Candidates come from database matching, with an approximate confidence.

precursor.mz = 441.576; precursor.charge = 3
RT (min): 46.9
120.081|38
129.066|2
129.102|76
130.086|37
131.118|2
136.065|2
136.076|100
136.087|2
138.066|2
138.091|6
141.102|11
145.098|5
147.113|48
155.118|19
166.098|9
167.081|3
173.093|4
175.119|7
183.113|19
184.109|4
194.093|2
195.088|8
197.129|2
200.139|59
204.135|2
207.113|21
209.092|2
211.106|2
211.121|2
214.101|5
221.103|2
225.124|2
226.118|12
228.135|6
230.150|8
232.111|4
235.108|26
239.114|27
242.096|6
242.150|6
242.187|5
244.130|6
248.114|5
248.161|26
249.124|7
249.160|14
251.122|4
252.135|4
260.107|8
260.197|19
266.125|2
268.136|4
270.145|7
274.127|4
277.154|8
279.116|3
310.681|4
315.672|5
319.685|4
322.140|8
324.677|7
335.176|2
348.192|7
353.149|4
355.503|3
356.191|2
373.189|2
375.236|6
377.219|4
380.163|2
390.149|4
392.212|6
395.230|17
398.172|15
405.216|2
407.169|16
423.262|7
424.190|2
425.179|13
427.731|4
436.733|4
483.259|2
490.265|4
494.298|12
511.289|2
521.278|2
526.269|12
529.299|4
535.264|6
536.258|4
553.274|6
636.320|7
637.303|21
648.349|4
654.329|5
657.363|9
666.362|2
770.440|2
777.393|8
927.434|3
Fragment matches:
y1-H2O	129.102
y1-NH3	130.086
imm Y	136.076
y1	147.113
a2	211.121
b2-H2O	221.103
b2	239.114
y2-H2O	242.187
y2	260.197
b5-H2O(2+)	268.136
b6-H2O(2+)	324.677
int LYA	348.192
int YAY	398.172
b4-H2O	407.169
y3	423.262
b4	425.179
y4	494.298
b5-H2O	535.264
b5	553.274
b6-H2O	648.349
y5	657.363
b6	666.362
y6	770.440
Putative peptide: HTADKLYAYLK
Chance of being right: 99%
Modified residues: none
Elemental formula: C62H95N15O17
Theoretical neutral mass: 1321.7030 Da
Matched intensity: 43%
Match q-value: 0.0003
Protein: Transcriptional regulator MntR (TDE_0114, Q73RH4)
Residues: 118-128
Protein's organism: Treponema denticola
Neutral mass: 1321.706 Da

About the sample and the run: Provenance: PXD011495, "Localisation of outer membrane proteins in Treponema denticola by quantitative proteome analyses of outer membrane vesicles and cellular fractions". In terms of species, the sample is from Treponema denticola ATCC 35405. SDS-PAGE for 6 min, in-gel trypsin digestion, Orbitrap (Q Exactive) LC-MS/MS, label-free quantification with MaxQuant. The sample: strain: ATCC 35405. Digested with trypsin. The fragmentation method was HCD, and the measurements were made on Q Exactive.